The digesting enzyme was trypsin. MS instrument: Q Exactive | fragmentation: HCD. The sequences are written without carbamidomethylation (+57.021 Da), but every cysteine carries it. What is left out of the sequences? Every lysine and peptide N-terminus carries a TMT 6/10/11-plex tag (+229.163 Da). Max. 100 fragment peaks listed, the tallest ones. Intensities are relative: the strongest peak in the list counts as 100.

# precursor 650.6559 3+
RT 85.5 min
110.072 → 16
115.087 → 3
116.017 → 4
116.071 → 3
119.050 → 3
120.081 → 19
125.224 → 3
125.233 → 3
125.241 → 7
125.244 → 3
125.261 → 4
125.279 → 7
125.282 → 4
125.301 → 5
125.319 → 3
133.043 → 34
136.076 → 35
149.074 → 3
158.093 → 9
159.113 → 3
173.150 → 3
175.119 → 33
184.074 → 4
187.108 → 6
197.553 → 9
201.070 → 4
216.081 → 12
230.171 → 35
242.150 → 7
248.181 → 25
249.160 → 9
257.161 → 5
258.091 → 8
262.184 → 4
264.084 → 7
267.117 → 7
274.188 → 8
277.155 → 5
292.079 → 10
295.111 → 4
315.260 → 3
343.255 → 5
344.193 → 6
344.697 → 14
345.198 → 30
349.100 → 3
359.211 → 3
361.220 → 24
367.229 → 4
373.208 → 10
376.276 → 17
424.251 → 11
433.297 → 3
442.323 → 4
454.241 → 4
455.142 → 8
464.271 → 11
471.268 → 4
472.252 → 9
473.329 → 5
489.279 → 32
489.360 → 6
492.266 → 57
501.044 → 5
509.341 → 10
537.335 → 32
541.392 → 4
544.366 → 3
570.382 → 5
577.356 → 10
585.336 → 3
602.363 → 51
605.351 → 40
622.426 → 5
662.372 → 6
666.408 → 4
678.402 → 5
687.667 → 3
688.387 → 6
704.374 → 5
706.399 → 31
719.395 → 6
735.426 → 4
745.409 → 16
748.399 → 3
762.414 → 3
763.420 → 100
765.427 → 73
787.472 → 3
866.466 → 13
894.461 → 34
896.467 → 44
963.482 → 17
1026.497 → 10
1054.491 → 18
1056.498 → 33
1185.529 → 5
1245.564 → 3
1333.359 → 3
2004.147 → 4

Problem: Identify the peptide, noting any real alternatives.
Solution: DFLTGMCMYLQSVR
ID confidence: almost certain, 99%
Not ruled out: none found

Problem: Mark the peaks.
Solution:
175.12 → y1
274.19 → y2
361.22 → y3
489.28 → y4
602.36 → y5
765.43 → y6
896.47 → y7
1056.50 → y8
345.20 → b1
492.27 → b2
605.35 → b3
706.40 → b4
763.42 → b5
894.46 → b6
1054.49 → b7
1185.53 → b8
158.09 → y1-NH3
257.16 → y2-NH3
344.19 → y3-NH3
471.27 → y4-H2O
472.25 → y4-NH3
585.34 → y5-NH3
748.40 → y6-NH3
688.39 → b4-H2O
745.41 → b5-H2O
464.27 → a2
577.36 → a3
678.40 → a4
735.43 → a5
866.47 → a6
1026.50 → a7
159.11 → int. SV-CO
187.11 → int. SV
242.15 → int. LQ
249.16 → int. YL-CO
264.08 → int. MC-CO
267.12 → int. MY-CO
277.16 → int. YL
292.08 → int. MC
295.11 → int. MY
349.10 → int. GMC
455.14 → int. CMY
120.08 → imm F
133.04 → imm C(cam)
136.08 → imm Y
230.17 → intact tag